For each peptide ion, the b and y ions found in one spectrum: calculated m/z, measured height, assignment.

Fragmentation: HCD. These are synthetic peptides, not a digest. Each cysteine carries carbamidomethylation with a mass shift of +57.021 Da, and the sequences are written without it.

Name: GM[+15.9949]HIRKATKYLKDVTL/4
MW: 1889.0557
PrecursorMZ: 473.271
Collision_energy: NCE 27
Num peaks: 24
132.102 72 y1
205.064 3 b2
233.150 15 y2
306.158 1 b5^2
342.123 1 b3
347.199 4 b9^3
370.205 3 b6^2
401.554 7 b10^3
405.724 4 b7^2
426.247 3 y7^2
439.248 4 b11^3
479.293 3 y12^3
481.947 3 b12^3
516.987 3 y13^3
520.295 34 b9^2
553.312 31 b14^3
562.674 16 y14^3
576.337 4 y10^2
586.994 100 b15^3
601.827 3 b10^2
688.424 4 y6
722.416 3 b12^2
779.930 3 b13^2
829.464 1 b14^2

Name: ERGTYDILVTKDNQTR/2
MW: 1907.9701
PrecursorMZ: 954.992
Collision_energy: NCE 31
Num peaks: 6
175.119 14 y1
518.268 100 y4
722.310 86 b6
890.471 29 y15^2
1187.674 57 y10
1391.717 29 b12

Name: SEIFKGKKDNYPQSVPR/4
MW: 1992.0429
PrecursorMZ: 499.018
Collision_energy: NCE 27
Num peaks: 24
175.119 7 y1
217.082 48 b2
272.172 48 y2
330.166 11 b3
342.195 30 y6^2
371.240 15 y3
437.563 7 b11^3
458.272 100 y4
469.914 7 b12^3
506.279 7 y13^3
512.600 11 b13^3
541.611 4 b14^3
555.302 19 y14^3
574.309 7 b10^2
586.331 22 y5
592.997 33 y15^3
636.011 7 y16^3
655.841 52 b11^2
666.357 19 y11^2
683.383 22 y6
694.868 7 y12^2
704.367 11 b12^2
768.396 7 b13^2
811.912 11 b14^2

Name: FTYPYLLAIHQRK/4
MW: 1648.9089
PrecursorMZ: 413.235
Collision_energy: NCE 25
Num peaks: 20
249.123 2 b2
284.669 13 y4^2
289.184 3 y7^3
303.214 1 y2
326.878 2 y8^3
341.211 13 y5^2
376.730 38 y6^2
412.187 5 b3
413.584 11 y10^3
431.272 8 y3
433.272 100 y7^2
489.814 54 y8^2
509.239 16 b4
568.331 16 y4
571.346 8 y9^2
619.872 6 y10^2
672.303 8 b5
681.415 5 y5
752.453 7 y6
785.387 2 b6

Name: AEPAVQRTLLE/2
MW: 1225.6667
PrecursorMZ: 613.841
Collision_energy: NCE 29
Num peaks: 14
148.060 7 y1
201.087 12 b2
261.145 12 y2
369.177 2 b4
468.245 2 b5
513.801 100 y9^2
631.377 5 y5
759.436 17 y6
853.453 1 b8
858.504 25 y7
929.541 17 y8
966.537 9 b9
1026.594 41 y9
1079.621 2 b10

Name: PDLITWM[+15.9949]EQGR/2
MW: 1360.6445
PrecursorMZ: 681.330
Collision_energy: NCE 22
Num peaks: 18
213.087 19 b2
232.140 8 y2
326.171 50 b3
360.199 5 y3
439.255 40 b4
489.242 9 y4
540.303 15 b5
575.290 7 y9^2
636.277 14 y5
726.382 8 b6
822.356 34 y6
873.417 4 b7
923.404 100 y7
1002.460 3 b8
1036.488 21 y8
1130.519 5 b9
1149.572 14 y9
1264.599 7 y10

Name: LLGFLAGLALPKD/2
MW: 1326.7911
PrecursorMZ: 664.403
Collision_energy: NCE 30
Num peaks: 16
134.045 5 y1
227.175 49 b2
262.140 10 y2
284.197 34 b3
359.193 100 y3
431.265 20 b4
472.277 16 y4
543.314 12 y5
672.408 6 b7
713.419 38 y7
784.456 48 y8
856.529 11 b9
897.540 39 y9
1044.609 6 y10
1101.630 71 y11
1214.714 7 y12

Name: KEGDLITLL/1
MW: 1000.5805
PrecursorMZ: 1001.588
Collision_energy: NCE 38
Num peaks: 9
132.102 2 y1
245.186 7 y2
258.145 41 b2
315.166 36 b3
430.193 100 b4
543.277 76 b5
656.361 27 b6
757.409 12 b7
870.493 5 b8

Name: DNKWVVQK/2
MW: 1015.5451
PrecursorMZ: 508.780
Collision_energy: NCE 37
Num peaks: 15
147.113 86 y1
230.077 18 b2
275.171 63 y2
330.197 1 y5^2
358.172 23 b3
374.240 90 y3
394.245 16 y6^2
451.266 13 y7^2
473.308 57 y4
544.251 44 b4
643.320 47 b5
659.388 100 y5
742.388 16 b6
787.482 26 y6
870.447 2 b7